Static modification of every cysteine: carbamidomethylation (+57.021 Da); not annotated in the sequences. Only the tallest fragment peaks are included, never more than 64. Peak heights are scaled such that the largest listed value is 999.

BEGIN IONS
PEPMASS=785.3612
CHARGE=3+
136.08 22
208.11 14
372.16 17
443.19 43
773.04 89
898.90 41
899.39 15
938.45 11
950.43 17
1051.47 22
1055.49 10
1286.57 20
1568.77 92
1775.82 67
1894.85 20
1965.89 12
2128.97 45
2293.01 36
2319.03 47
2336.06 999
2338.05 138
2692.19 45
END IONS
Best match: unassigned
Precursor neutral mass: 2353.062 Da

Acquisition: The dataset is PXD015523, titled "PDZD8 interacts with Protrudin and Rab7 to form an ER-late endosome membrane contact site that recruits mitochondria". The sample under study is from Homo sapiens. Experimental condition: strain: HCT116; material: cells; treatment: DSP crosslinking; extract: immunoprecipitation, on-bead tryptic digest. Digested with trypsin. Spectrometer: Q Exactive Plus. The software merged each recognised isotope cluster into one peak at charge 1.